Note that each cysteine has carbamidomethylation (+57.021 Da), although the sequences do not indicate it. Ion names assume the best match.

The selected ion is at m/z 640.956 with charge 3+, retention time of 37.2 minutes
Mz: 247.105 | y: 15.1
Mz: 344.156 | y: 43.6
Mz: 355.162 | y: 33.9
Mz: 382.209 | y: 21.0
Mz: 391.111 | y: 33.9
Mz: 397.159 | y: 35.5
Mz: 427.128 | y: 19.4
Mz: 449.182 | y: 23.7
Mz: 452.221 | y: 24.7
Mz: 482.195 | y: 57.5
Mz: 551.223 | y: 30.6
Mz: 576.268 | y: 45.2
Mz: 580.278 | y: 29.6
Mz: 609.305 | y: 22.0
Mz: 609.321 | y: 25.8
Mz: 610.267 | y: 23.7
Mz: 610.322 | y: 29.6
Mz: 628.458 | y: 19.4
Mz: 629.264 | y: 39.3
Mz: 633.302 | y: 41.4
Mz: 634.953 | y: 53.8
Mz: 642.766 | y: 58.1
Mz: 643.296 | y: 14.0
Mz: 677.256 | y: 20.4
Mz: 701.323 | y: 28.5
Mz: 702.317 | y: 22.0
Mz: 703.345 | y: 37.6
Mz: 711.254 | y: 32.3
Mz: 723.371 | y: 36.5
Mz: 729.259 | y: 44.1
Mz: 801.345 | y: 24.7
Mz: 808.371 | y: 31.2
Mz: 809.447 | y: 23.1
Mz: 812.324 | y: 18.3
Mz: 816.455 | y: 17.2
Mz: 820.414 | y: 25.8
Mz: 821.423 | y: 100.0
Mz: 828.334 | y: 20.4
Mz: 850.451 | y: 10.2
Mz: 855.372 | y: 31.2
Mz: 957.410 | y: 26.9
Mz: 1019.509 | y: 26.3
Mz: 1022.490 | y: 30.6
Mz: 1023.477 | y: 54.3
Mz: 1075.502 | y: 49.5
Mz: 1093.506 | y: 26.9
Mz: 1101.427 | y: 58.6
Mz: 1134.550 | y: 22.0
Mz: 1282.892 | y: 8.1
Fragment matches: b4 = 482.20, b10²⁺ = 551.22, y5 = 609.32, precursor-H2O³⁺ = 634.95, b6-H2O = 711.25, y6 = 723.37, b6 = 729.26, y7 = 820.41, b7 = 828.33, y9 = 1022.49, y10-H2O = 1075.50, y10 = 1093.51, b10 = 1101.43
Best match: HENTCSVASDPNIDFSK (prob. 90%)
Formula: C79H121N23O31S; Explained intensity: 31%; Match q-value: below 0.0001; Species: Flavobacterium johnsoniae; Precursor neutral mass: 1919.846 Da; Residues the ladder does not order: H1-T4, C5-S6, S9-D10, I13-K17

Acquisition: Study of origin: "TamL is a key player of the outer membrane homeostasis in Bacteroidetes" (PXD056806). Sample organism: Flavobacterium johnsoniae. Experimental condition: medium: CYE medium. The enzyme used for digestion was trypsin. MS instrument: timsTOF Pro.